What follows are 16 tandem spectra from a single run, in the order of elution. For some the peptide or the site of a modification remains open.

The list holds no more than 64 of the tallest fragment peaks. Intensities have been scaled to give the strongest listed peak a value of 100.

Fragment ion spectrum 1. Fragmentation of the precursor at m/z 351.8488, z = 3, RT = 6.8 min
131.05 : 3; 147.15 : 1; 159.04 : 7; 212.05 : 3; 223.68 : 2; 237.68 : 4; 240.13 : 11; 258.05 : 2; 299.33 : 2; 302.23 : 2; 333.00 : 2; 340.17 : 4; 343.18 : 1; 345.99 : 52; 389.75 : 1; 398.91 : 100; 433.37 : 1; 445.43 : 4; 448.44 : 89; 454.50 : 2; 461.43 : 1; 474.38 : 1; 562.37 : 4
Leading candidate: GTVPHEQSAK
ID confidence: almost certain, 99%
Could also be: none
Fragment annotation: 131.05 = a2, 159.04 = b2, 237.68 = b5-H2O++, 240.13 = b3-H2O, 299.33 = y8+++, 302.23 = b6-H2O++, 333.00 = y9+++, 345.99 = prec-H2O+++, 398.91 = y7++, 445.43 = b9-H2O++, 448.44 = y8++, 454.50 = b9++, 562.37 = y5

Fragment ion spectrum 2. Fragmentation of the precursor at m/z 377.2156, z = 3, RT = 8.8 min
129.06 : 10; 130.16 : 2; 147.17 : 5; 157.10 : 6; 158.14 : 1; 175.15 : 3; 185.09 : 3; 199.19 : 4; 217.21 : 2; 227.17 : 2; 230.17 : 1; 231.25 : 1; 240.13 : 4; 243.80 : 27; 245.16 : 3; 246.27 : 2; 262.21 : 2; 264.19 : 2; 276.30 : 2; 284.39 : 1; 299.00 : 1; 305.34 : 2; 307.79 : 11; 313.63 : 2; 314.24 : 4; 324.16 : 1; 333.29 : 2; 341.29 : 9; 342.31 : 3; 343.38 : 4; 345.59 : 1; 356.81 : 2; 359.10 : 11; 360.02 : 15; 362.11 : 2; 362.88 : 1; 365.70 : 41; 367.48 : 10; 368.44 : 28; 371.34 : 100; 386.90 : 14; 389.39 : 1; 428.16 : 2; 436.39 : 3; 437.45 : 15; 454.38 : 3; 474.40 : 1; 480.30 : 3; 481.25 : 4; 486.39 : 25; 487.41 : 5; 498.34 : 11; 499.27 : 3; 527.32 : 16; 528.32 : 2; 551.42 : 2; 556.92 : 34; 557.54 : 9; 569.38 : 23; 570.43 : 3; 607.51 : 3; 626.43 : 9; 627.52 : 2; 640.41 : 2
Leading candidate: QQTSAKPLTR
ID confidence: almost certain, 99%
Could also be: none
Fragment annotation: 157.10 = y1-H2O, 175.15 = y1, 240.13 = b2-NH3, 243.80 = y4++, 276.30 = y2, 307.79 = y5++, 341.29 = b3-NH3, 343.38 = y6++, 386.90 = y7++, 437.45 = y8++, 486.39 = y4, 487.41 = y4 iso1, 626.43 = b6-H2O, 627.52 = b6-H2O iso1

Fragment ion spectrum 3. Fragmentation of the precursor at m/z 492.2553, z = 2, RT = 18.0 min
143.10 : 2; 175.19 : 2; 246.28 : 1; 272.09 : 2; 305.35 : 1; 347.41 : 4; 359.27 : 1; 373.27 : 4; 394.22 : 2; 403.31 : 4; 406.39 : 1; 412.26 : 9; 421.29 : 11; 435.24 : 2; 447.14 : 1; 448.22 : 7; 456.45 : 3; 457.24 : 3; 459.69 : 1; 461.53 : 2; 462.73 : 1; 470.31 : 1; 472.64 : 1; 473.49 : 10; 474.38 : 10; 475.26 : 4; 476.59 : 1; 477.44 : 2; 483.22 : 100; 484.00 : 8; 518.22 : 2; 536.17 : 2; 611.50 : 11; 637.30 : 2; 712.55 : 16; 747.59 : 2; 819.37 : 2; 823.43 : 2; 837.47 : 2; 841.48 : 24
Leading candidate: AAETYTTVK
ID confidence: almost certain, 99%
Could also be: none
Fragment annotation: 272.09 = b3, 347.41 = y3, 373.27 = b4, 412.26 = y7-H2O++, 421.29 = y7++, 448.22 = y4, 483.22 = prec-H2O++, 536.17 = b5, 611.50 = y5, 637.30 = b6, 712.55 = y6, 819.37 = b8-H2O, 823.43 = y7-H2O, 841.48 = y7

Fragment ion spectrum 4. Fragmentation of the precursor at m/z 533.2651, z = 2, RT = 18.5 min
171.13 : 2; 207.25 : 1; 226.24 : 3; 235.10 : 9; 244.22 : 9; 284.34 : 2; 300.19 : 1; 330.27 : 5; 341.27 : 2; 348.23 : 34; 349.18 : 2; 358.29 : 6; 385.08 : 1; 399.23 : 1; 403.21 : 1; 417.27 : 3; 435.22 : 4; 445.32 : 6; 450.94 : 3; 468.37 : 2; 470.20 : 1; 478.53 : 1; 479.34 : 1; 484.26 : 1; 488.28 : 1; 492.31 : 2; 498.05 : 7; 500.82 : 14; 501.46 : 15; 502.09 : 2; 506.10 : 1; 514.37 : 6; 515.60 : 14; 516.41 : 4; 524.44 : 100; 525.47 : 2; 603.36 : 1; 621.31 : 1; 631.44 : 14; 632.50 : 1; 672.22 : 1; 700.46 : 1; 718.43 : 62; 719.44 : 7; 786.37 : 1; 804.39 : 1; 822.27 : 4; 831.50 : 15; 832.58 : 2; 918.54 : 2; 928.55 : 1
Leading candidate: none found

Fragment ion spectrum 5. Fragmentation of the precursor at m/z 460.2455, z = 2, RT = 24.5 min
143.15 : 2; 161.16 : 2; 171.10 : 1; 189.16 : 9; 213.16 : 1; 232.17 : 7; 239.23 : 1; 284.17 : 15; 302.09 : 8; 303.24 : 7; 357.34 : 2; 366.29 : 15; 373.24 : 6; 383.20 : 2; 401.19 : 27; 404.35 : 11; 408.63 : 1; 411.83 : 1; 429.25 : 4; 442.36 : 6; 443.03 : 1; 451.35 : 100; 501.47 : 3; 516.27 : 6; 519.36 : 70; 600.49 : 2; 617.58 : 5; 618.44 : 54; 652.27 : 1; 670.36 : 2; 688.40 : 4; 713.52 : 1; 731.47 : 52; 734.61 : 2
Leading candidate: STLVDTAGR
ID confidence: almost certain, 99%
Could also be: none
Fragment annotation: 161.16 = a2, 171.10 = b2-H2O, 189.16 = b2, 232.17 = y2, 284.17 = b3-H2O, 302.09 = b3, 303.24 = y3, 366.29 = y7++, 401.19 = b4, 404.35 = y4, 451.35 = prec-H2O++, 516.27 = b5, 519.36 = y5, 618.44 = y6, 670.36 = b7-H2O, 688.40 = b7, 731.47 = y7

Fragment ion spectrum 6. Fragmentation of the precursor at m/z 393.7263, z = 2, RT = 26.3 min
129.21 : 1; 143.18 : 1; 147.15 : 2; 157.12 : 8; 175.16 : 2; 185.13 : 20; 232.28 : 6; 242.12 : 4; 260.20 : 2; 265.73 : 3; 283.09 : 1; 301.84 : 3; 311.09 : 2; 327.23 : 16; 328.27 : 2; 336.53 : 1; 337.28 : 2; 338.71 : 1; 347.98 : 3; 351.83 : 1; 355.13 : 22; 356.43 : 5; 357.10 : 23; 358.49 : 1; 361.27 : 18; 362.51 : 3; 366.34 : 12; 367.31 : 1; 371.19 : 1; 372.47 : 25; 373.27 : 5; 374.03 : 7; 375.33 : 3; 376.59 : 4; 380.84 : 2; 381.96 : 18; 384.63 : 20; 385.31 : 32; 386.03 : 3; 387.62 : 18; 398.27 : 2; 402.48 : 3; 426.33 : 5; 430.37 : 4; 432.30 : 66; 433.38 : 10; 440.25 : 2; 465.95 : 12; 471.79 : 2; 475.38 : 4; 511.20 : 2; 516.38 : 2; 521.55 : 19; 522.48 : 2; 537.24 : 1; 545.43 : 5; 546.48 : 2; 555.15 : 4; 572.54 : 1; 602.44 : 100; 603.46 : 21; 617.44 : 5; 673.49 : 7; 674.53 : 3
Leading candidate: LAGLAEGR
ID confidence: almost certain, 99%
Could also be: none
Fragment annotation: 157.12 = a2 or y1-H2O, 185.13 = b2, 232.28 = y2, 301.84 = y6++, 361.27 = y3, 384.63 = prec-H2O++, 426.33 = b5, 432.30 = y4, 433.38 = y4 iso1, 545.43 = y5, 546.48 = y5 iso1, 602.44 = y6, 603.46 = y6 iso1, 673.49 = y7, 674.53 = y7 iso1

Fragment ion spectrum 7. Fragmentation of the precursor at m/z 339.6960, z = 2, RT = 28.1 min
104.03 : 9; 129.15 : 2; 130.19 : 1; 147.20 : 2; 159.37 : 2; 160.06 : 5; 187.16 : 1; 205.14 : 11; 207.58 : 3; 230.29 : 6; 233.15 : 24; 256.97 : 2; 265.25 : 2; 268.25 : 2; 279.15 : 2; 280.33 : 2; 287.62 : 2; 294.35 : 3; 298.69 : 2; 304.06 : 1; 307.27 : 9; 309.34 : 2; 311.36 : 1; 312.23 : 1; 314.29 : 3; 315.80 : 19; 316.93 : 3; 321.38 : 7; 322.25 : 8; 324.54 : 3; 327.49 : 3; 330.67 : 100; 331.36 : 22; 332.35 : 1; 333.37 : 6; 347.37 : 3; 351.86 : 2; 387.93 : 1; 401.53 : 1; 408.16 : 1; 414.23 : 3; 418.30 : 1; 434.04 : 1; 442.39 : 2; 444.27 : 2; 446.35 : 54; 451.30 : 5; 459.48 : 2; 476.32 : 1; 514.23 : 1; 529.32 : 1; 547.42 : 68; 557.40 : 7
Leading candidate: no peptide assigned

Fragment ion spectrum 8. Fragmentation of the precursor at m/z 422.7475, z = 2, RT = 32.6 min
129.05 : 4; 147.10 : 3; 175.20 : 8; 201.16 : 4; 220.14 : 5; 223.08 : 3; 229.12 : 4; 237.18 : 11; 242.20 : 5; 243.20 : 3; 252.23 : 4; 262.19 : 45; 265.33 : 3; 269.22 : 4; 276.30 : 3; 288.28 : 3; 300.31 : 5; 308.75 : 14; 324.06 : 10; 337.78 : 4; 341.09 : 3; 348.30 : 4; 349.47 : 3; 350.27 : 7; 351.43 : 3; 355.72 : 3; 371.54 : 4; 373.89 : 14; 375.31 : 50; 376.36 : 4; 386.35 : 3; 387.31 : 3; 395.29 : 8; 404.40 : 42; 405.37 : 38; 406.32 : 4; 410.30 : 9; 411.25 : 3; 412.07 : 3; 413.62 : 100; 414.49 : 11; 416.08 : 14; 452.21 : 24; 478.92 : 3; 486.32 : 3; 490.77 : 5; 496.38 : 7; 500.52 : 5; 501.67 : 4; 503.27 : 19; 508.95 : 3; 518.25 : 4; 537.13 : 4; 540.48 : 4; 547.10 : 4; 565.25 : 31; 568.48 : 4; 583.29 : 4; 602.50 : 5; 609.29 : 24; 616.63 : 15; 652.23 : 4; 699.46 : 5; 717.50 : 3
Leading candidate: EVLQISR
ID confidence: highly likely, 95%
Could also be: none
Fragment annotation: 175.20 = y1, 201.16 = a2, 229.12 = b2, 262.19 = y2, 308.75 = y5++, 375.31 = y3, 376.36 = y3 iso1, 413.62 = prec-H2O++, 486.32 = y4-NH3, 503.27 = y4, 616.63 = y5

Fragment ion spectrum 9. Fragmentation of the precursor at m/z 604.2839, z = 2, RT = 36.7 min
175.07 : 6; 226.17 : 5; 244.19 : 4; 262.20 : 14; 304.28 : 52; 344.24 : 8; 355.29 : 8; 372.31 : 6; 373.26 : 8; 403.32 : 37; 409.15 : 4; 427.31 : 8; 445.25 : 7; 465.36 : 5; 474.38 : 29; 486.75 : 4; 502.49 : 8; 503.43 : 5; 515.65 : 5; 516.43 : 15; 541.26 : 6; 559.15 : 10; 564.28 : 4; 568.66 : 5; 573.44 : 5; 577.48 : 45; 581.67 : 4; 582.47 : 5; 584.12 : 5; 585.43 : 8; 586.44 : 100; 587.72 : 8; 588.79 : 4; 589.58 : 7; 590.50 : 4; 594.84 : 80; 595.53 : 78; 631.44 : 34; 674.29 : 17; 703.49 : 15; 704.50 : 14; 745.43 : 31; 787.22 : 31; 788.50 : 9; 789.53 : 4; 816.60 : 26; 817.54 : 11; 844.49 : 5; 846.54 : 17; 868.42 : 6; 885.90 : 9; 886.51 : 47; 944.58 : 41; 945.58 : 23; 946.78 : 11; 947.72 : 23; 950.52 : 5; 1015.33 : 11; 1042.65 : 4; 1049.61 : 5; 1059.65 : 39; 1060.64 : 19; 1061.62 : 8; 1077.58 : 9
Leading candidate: EMTTNDLVER
ID confidence: almost certain, 99%
Could also be: none
Fragment annotation: 175.07 = y1, 244.19 = b2-NH3, 304.28 = y2, 344.24 = b3-H2O, 373.26 = y6++, 403.32 = y3, 445.25 = b4-H2O, 465.36 = y8-H2O++, 474.38 = y8++, 516.43 = y4, 577.48 = b5, 594.84 = prec-H2O++, 631.44 = y5, 674.29 = b6-H2O, 745.43 = y6, 788.50 = b7-NH3, 789.53 = b7-NH3 iso1, 846.54 = y7, 886.51 = b8-H2O, 947.72 = y8

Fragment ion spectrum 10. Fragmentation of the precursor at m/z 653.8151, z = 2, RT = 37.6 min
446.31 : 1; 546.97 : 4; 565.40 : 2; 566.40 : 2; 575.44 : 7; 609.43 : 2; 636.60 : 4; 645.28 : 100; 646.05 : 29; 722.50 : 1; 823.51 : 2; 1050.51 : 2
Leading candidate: QKELQDMMQR
ID confidence: highly likely, 90%
Could also be: none
Fragment annotation: 565.40 = y4, 609.43 = b5-H2O, 645.28 = prec-H2O++

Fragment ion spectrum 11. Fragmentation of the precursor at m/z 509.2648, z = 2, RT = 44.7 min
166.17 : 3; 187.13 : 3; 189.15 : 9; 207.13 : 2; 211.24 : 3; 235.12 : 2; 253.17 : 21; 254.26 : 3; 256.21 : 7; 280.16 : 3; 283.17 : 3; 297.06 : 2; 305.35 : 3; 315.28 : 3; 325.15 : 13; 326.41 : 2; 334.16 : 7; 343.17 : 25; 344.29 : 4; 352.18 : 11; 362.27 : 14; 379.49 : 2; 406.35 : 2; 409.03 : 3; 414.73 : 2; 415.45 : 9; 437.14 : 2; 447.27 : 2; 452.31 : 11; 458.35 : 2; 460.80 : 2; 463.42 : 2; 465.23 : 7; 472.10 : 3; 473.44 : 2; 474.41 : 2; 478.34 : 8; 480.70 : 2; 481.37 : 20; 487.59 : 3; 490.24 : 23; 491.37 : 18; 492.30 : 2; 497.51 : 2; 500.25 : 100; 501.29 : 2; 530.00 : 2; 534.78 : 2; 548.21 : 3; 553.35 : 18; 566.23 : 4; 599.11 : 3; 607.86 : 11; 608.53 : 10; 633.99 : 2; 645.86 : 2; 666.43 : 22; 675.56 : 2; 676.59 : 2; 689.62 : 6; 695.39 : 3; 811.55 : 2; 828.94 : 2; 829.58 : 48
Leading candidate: STYLTFTGK
ID confidence: almost certain, 99%
Could also be: none
Fragment annotation: 187.13 = y2-NH3, 189.15 = b2, 305.35 = y3, 334.16 = b3-H2O, 352.18 = b3, 415.45 = y7++, 447.27 = b4-H2O, 452.31 = y4, 465.23 = b4, 500.25 = prec-H2O++, 553.35 = y5, 566.23 = b5, 666.43 = y6, 695.39 = b6-H2O, 811.55 = y7-H2O, 829.58 = y7

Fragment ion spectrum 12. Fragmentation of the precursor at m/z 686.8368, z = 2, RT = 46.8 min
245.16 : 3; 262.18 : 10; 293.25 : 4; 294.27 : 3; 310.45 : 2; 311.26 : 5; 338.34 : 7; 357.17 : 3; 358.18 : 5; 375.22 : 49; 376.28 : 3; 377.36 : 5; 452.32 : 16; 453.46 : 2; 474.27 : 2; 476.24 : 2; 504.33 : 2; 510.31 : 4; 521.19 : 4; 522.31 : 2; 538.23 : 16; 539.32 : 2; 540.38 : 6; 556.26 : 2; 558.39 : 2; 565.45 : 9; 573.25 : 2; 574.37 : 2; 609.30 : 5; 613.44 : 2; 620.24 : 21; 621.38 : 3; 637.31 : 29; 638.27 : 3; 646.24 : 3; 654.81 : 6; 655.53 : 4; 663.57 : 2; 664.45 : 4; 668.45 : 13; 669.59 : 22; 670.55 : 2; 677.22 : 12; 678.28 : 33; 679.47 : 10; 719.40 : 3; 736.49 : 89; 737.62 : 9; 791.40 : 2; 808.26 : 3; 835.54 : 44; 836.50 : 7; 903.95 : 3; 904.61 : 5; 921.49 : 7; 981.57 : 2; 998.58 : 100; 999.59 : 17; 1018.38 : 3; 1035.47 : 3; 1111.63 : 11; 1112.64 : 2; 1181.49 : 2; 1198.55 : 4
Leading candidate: M[Oxidation]NIYVGNLNYR
ID confidence: almost certain, 99%
Could also be: none
Fragment annotation: 245.16 = b2-NH3, 262.18 = b2, 338.34 = y2, 357.17 = b3-H2O, 358.18 = b3-NH3, 375.22 = b3, 376.28 = b3 iso1, 452.32 = y3, 453.46 = y3 iso1, 510.31 = a4, 538.23 = b4, 539.32 = b4 iso1, 565.45 = y4, 620.24 = b5-NH3, 621.38 = b5-NH3 iso1, 637.31 = b5, 638.27 = b5 iso1, 678.28 = prec-H2O++, 679.47 = y5, 719.40 = y6-NH3, 736.49 = y6, 737.62 = y6 iso1, 791.40 = b7-NH3, 835.54 = y7, 836.50 = y7 iso1, 904.61 = b8-NH3, 921.49 = b8, 981.57 = y8-NH3, 998.58 = y8, 999.59 = y8 iso1, 1035.47 = b9, 1111.63 = y9, 1112.64 = y9 iso1, 1198.55 = b10

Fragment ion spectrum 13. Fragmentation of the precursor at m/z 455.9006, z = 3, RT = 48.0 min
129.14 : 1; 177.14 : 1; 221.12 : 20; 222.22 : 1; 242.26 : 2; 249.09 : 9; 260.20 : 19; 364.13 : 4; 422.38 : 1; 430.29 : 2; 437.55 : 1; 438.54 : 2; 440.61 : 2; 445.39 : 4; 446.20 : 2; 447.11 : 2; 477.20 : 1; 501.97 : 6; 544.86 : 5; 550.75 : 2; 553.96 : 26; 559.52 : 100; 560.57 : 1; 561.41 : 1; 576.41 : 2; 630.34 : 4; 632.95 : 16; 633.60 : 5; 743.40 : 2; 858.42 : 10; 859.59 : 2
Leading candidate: TFDLAEKADDLK
ID confidence: almost certain, 99%
Could also be: none
Fragment annotation: 221.12 = a2, 249.09 = b2, 260.20 = y2, 364.13 = b3, 445.39 = y8++, 477.20 = b4, 501.97 = y9++, 544.86 = b10-H2O++, 553.96 = b10++, 559.52 = y10++, 632.95 = y11++, 858.42 = b8-H2O, 859.59 = b8-H2O iso1

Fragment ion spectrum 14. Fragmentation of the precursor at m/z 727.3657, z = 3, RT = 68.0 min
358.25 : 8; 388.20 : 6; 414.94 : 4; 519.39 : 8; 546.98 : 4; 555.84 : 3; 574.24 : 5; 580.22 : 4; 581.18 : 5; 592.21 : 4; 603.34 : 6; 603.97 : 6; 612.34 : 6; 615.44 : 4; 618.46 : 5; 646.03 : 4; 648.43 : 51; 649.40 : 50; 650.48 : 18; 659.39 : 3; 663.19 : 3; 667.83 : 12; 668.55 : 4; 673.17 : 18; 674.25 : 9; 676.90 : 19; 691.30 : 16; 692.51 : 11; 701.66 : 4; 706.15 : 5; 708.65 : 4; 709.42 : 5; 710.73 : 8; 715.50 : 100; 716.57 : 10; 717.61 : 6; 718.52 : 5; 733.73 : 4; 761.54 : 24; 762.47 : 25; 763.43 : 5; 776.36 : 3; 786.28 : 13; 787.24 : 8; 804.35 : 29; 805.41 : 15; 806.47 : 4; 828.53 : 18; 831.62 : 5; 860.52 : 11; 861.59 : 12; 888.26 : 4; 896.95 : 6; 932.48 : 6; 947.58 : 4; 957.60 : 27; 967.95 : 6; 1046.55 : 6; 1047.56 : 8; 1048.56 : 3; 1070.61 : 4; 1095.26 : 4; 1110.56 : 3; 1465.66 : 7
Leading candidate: KDGNSINAM[Oxidation]YLELPVMAAAR
ID confidence: almost certain, 99%
Could also be: none
Fragment annotation: 358.25 = y7++, 388.20 = y4, 519.39 = y5, 555.84 = b10++, 612.34 = b11++, 615.44 = b6, 618.46 = y6, 667.83 = b12-H2O++, 676.90 = b12++, 691.30 = y12++, 715.50 = y7, 716.57 = y7 iso1, 828.53 = y8, 896.95 = b16++, 932.48 = b17++, 947.58 = b9, 957.60 = y9, 967.95 = b18++, 1070.61 = y10, 1110.56 = b10, 1465.66 = b13

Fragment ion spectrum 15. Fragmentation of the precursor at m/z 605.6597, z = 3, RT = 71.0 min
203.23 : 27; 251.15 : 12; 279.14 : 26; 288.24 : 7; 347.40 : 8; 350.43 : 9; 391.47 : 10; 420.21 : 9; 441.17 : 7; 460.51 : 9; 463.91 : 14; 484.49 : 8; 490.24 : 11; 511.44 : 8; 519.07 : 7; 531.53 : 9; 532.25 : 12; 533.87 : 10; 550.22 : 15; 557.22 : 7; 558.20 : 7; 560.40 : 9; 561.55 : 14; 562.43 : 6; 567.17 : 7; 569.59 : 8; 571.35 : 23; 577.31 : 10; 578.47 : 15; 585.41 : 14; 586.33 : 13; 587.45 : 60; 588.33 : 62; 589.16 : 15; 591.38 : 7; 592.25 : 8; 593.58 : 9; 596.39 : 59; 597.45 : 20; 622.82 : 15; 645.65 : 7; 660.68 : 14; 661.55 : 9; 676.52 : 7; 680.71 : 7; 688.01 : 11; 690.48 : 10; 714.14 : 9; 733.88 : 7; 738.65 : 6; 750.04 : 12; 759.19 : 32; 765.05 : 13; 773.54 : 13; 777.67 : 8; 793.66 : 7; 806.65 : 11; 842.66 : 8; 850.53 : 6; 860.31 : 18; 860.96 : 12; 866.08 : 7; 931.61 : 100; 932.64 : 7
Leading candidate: NAIAELEKLDFPTPTR
ID confidence: about even, 60%
Could also be: none
Fragment annotation: 571.35 = y5, 622.82 = b11++, 759.19 = y13++

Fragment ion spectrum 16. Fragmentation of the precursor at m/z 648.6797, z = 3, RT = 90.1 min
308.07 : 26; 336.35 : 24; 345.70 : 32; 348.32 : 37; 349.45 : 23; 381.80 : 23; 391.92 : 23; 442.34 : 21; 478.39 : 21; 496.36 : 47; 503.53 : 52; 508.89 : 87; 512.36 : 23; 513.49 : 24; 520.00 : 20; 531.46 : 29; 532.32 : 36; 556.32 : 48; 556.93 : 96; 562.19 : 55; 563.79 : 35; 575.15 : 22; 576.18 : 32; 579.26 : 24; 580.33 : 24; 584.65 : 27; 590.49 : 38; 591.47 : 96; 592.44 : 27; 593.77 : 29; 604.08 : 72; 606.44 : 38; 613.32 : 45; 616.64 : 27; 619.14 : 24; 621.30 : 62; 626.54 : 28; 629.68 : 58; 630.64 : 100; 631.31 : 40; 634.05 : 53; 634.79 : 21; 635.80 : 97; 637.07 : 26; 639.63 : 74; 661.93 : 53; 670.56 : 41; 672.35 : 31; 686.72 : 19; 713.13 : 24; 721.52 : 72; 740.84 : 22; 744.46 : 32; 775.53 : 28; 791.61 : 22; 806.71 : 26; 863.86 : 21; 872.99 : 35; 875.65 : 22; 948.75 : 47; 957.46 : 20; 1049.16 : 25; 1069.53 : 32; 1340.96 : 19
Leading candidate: LSNAVDLNLELSATGLEGK
ID confidence: highly likely, 90%
Could also be: none
Fragment annotation: 381.80 = y8++, 616.64 = y12++, 626.54 = b12-H2O++, 635.80 = b12++, 661.93 = b13-H2O++, 721.52 = b14++, 740.84 = b15-H2O++, 806.71 = b16++ or y16-H2O++, 875.65 = y9, 1069.53 = b10

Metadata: The sample was obtained from Bacteroides thetaiotaomicron. Bacteroides thetaiotaomicron strain 3731 was grown on seaweed-derived carrageenan or galactose as the sole carbon source, in triplicate. Soluble, secreted and membrane proteomes were enriched and analysed by LC-MS/MS to find proteins used in seaweed polysaccharide degradation. The sample: strain: 3731. The proteins were cleaved with trypsin. Instrument used: LTQ Orbitrap Classic. Fragmentation used: CID. Fragment masses are of low resolution, good to about 0.5 m/z.